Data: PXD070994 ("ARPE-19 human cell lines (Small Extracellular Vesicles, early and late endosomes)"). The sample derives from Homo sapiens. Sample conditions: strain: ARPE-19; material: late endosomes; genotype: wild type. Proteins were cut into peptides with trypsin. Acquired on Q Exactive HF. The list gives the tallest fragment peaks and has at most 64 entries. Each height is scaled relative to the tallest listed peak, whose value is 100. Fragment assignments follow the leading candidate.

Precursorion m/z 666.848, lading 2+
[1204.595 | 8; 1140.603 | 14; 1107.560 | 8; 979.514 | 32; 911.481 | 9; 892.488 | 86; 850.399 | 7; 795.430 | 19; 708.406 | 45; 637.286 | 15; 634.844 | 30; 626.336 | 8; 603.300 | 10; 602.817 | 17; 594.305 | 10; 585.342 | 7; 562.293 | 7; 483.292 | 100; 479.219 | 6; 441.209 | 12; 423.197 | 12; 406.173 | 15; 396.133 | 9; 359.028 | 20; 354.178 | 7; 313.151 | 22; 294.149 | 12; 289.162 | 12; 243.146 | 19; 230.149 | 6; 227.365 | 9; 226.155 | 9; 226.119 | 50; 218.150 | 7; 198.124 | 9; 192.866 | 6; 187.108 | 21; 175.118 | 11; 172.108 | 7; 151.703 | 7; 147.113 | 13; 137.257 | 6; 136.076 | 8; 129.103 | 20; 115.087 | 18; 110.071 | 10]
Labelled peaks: 147.113: y(1), 218.150: y(2), 483.292: y(5), 708.406: y(8), 795.430: y(9), 892.488: y(10), 979.514: y(11), 1107.560: y(12), 602.817: y(13)^2, 226.119: b(3), 354.178: b(4), 441.209: b(5), 850.399: b(10), 129.103: y(1)-H2O, 594.305: y(13)-NH3^2, 423.197: b(5)-H2O, 198.124: a(3), 313.151: internal PQS
Possible peptides: {"AGPQSPSPGAPPAAK": 0.99}
Elemental formula: C58H93N17O19 | Monoisotopic mass: 1331.6834 Da | Share of listed intensity explained: 60% | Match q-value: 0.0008 | Protein's organism: Homo sapiens | Observed mass: 1331.681 Da | Stretches of unproven order: A1-G2, P8-A10, P11-A13